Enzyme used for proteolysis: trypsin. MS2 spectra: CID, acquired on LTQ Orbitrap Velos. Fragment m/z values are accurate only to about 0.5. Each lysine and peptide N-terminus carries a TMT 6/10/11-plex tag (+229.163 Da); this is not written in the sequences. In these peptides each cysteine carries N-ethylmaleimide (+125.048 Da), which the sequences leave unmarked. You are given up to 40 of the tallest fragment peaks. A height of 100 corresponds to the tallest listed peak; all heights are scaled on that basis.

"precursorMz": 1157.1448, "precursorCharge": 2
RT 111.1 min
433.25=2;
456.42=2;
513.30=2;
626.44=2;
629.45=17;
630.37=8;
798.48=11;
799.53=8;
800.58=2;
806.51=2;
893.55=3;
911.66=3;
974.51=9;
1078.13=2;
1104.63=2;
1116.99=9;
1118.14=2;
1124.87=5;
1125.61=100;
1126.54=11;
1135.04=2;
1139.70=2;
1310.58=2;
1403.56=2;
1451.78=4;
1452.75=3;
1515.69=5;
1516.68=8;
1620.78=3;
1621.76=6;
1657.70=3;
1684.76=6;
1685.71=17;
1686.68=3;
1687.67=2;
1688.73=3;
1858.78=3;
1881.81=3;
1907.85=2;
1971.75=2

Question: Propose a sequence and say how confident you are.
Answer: ILGLGDLGCNGM(ox)GIPVGK
Posterior probability: 99%
Also possible: n/a

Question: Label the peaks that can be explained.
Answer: 629.45 (y4) | 798.48 (b6) | 630.37 (y4 iso1) | 1684.76 (b14) | 1515.69 (y12) | 893.55 (b7-H2O) | 911.66 (b7) | 513.30 (b3) | 433.25 (y2) | 626.44 (b4) | 456.42 (b2) | 1310.58 (b10)

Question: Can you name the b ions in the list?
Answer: b2, b3, b4, b6, b7, b10 and b14.

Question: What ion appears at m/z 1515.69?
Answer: The ion observed at m/z 1515.69 is y12. It represents the last 12 residues (LGCNGMGIPVGK), charge 1+.

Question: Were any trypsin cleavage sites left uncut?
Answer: Missed sites: 0.